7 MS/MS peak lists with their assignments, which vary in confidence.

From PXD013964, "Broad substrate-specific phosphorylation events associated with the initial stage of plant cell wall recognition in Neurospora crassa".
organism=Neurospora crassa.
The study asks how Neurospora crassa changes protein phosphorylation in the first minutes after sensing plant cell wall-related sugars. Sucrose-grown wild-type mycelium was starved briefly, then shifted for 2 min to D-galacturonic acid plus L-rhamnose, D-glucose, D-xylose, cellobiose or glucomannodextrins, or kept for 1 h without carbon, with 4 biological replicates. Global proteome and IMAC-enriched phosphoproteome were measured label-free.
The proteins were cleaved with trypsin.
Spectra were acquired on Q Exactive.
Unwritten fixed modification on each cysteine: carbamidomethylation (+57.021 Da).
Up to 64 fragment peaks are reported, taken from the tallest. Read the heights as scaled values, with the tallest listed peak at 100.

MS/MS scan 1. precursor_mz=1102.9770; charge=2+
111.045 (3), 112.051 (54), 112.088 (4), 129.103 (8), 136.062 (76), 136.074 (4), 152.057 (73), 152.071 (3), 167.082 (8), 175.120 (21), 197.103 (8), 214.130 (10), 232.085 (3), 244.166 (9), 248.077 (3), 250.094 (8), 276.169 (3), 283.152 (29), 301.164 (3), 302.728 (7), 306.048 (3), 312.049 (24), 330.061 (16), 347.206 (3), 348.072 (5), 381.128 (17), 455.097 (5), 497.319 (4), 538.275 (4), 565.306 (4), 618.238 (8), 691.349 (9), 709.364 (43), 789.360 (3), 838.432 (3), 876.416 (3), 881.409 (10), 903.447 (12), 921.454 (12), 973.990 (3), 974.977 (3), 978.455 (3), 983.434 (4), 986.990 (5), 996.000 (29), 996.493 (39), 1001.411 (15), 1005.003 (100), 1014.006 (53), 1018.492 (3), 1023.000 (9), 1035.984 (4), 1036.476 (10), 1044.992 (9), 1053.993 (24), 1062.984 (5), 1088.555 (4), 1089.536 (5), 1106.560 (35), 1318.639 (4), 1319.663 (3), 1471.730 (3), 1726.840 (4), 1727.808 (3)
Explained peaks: y1 175.120, y2 276.169, y3 347.206, y5 565.306, y7 709.364, y9 881.409, y11 1106.560, y17 1727.808, b2 214.130, b3 381.128, y7-18 691.349, y11-18 1088.555, y11-17 1089.536, y15-98 1471.730, y18-98 1726.840, b2-17 197.103, b3-98 283.152, b6-98 538.275, b6-18 618.238, b10-98 1001.411, p-98^2+ 1053.993, imm. R-17 112.088
Match: GRS(ph)PGTGPQT(ph)PKGDGSFAATR (confidence 90%)
Mods: phosphorylation on S3 and phosphorylation on T10
Backbone bonds with an ion: 10 of 20
Protein: Uncharacterized protein (NCU04059, Q7RZF8)
Order not fixed by the main ion series: G1-R2, G5-T10, P11-K12, G13-D14, G15-S16, F17-A18

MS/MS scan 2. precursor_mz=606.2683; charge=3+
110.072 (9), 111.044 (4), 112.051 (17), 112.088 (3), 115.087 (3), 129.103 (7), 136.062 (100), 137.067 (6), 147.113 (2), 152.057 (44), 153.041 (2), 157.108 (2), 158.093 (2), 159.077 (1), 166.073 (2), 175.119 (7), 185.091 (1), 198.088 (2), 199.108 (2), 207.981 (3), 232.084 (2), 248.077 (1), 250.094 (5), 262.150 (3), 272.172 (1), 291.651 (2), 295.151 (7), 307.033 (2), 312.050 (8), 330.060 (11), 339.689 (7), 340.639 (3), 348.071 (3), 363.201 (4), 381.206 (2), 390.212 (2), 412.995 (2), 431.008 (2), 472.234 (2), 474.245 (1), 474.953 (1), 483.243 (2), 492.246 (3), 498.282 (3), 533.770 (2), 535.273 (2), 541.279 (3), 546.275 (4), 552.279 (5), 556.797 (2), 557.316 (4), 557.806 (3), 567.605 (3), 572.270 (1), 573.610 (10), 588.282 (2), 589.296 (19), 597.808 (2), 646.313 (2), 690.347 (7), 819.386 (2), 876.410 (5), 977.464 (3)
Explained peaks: y1 175.119, y2 262.150, y3 363.201, y4 492.246, y5 589.296, y5^2+ 295.151, y6 690.347, y7 819.386, y8 876.410, y9 977.464, y1-18 157.108, y1-17 158.093, y5-17 572.270, b5-98 498.282, p-98^3+ 573.610, imm. R-17 112.088
Match: S(ph)GSRKPM(ox)TGETPETSR (confidence 60%); SGS(ph)RKPM(ox)TGETPETSR (confidence 35%)
Protein: non-specific serine/threonine protein kinase (ck-1a, V5IQ40)

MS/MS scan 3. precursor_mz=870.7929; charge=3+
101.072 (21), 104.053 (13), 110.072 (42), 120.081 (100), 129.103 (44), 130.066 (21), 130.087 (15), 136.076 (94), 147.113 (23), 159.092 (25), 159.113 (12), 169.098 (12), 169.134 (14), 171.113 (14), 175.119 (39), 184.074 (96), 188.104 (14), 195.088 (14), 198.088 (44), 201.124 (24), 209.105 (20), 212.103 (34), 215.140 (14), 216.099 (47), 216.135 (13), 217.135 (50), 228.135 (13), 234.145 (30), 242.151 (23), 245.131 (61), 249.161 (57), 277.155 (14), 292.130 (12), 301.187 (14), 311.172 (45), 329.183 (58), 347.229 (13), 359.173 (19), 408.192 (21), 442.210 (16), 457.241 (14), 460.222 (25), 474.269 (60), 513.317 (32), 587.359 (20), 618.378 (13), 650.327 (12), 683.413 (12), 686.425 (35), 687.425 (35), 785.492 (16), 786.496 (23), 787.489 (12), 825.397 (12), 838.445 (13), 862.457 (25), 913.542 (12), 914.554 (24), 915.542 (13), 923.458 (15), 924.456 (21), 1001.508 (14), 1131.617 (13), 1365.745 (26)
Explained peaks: y1 147.113, y2 234.145, y3 347.229, y6 618.378, y11 1131.617, y13 1365.745, y16^2+ 862.457, b2 216.099, b3 329.183, b4 460.222, y1-18 129.103, y1-17 130.087, y2-18 216.135, y4-17^2+ 201.124, b2-18 198.088, b3-18 311.172, b4-18 442.210, a2 188.104, a3 301.187, int PNF 359.173, imm. M 104.053, imm. H 110.072, imm. F 120.081
Match: NTIMLVGSAPNFPHGIIDDISALSK (confidence 90%)
Mods: none
Backbone bonds with an ion: 10 of 24
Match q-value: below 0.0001
Protein: sphinganine-1-phosphate aldolase (NCU06761, Q1K8S9)
Order not fixed by the main ion series: N1-T2, L5-A9, P10-F12, P13-H14, G15-D19, I20-A22

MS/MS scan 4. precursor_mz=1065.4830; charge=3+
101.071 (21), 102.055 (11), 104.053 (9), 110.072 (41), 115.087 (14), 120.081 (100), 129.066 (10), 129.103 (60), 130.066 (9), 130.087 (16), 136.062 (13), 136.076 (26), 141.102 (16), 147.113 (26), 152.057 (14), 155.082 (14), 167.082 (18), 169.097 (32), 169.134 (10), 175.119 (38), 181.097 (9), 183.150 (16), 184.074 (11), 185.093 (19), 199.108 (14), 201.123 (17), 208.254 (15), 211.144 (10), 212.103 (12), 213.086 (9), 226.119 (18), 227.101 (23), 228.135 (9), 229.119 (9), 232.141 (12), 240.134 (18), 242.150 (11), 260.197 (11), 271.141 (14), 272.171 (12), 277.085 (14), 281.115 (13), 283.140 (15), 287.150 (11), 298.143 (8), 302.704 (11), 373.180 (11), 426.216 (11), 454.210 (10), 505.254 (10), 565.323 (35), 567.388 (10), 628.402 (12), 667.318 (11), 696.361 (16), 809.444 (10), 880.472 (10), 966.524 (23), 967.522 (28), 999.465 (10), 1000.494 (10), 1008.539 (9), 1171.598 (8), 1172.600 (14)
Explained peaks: y1 147.113, y2 260.197, y6 628.402, b3 373.180, b8 999.465, y1-18 129.103, y1-17 130.087, y4-17^2+ 201.123, imm. Q 101.071, imm. E 102.055, imm. H 110.072, imm. F 120.081, imm. Y 136.076
Match: SREPHQTYGSLSTFHGTGAFGT(ph)S(ph)PISALK (confidence 20%); SREPHQTYGSLSTFHGT(ph)GAFGTS(ph)PISALK (confidence 5%)

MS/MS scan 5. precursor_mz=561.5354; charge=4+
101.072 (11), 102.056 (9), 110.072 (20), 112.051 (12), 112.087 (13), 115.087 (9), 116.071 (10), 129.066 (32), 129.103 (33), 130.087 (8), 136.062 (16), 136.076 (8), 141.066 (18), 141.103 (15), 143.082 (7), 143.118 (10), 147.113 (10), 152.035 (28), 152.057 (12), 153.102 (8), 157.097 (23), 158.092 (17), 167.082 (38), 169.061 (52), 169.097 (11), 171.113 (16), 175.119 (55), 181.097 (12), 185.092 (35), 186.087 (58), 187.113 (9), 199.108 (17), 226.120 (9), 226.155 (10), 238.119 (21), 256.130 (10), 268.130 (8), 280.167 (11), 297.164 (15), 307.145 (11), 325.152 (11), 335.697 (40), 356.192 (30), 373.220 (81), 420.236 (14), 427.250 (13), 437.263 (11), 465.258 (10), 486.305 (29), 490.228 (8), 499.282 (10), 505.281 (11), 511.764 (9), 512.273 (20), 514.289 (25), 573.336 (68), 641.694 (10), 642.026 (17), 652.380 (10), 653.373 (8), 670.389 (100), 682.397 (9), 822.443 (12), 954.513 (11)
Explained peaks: y1 175.119, y3 373.220, y3^2+ 187.113, y4 486.305, y5 573.336, y6 670.389, y6^2+ 335.697, y9^2+ 465.258, y15^3+ 514.289, b2 186.087, y3-17 356.192, y6-18 652.380, y6-17 653.373, b2-17 169.061, a2 158.092, int PS-28 157.097, int PS-18 167.082, int PT-28 171.113, int PT-18 181.097, int PS 185.092, int PT 199.108, int QP 226.120, int PSA-18 238.119, int PSA 256.130, imm. Q 101.072, imm. R-17 112.087
Match: GQPPRS(ph)PTKTPSASTPSLPTR (confidence 35%); GQPPRSPTKT(ph)PSASTPSLPTR (confidence 35%); GQPPRSPT(ph)KTPSASTPSLPTR (confidence 5%); GQPPRSPTKTPS(ph)ASTPSLPTR (confidence 5%)

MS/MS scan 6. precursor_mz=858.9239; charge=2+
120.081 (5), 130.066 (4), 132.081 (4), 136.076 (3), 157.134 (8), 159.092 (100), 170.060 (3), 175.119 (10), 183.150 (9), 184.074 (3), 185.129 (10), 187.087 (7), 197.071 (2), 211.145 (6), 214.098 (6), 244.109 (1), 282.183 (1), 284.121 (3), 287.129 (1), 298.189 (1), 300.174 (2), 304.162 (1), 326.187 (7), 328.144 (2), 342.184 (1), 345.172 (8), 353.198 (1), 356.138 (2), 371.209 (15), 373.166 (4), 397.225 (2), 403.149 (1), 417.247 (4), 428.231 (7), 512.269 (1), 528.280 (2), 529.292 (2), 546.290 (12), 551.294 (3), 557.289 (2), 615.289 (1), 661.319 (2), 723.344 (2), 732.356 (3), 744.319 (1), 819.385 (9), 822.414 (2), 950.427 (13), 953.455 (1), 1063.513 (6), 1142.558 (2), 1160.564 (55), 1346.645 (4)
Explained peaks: y1 175.119, y2 304.162, y3 417.247, y4 546.290, y5 661.319, y6 732.356, y7 819.385, y8 950.427, y9 1063.513, y10 1160.564, y11 1346.645, b2 185.129, b3 371.209, b4 557.289, y4-18 528.280, y10-18 1142.558, b3-18 353.198, a2 157.134, a4 529.292, int PI-28 183.150, int PI 211.145, int LW 300.174, int PIM 342.184, int WW-28 345.172, int WW 373.166, int WPI 397.225, int SADE 403.149, imm. W 159.092
Match: ALWWPIMSADEIER (confidence 99%)
Mods: none
Backbone bonds with an ion: 12 of 13
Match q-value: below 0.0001
Protein: NADH-ubiquinone oxidoreductase 40 kDa subunit, mitochondrial (nuo40, P25284)
Order not fixed by the main ion series: A1-L2

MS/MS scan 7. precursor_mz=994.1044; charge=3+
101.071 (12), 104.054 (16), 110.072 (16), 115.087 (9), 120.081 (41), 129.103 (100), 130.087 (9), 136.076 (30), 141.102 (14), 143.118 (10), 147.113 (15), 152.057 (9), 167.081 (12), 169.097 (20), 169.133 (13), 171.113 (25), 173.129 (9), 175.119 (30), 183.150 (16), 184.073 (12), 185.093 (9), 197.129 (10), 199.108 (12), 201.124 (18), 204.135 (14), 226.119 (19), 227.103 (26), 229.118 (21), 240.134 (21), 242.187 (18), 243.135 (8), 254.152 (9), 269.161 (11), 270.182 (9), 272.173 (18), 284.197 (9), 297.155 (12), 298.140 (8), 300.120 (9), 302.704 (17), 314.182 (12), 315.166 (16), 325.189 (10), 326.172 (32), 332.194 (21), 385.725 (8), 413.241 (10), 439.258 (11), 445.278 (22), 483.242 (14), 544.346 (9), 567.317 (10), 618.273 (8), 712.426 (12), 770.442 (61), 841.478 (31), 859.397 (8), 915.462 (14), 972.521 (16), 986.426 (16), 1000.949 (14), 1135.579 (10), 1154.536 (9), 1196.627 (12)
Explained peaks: y1 147.113, y2 204.135, y3 332.194, y4 445.278, y5 544.346, y7 770.442, y7^2+ 385.725, y8 841.478, y9 972.521, y10 1135.579, b2 171.113, b3 284.197, b4 413.241, y1-18 129.103, y1-17 130.087, y3-18 314.182, y3-17 315.166, a2 143.118, int APE 298.140, int PEV 326.172, int PEVI 439.258, int PEVIQ 567.317, imm. Q 101.071, imm. M 104.054, imm. Y 136.076
Match: VAIES(ph)EECNSM(ox)LGTVEYMAPEVIQGK (confidence 75%); VAIESEECNSM(ox)LGT(ph)VEYMAPEVIQGK (confidence 10%); VAIESEECNS(ph)M(ox)LGTVEYMAPEVIQGK (confidence 5%)
Protein: Serine/threonine-protein kinase psk1 (stk-11, V5IPI0)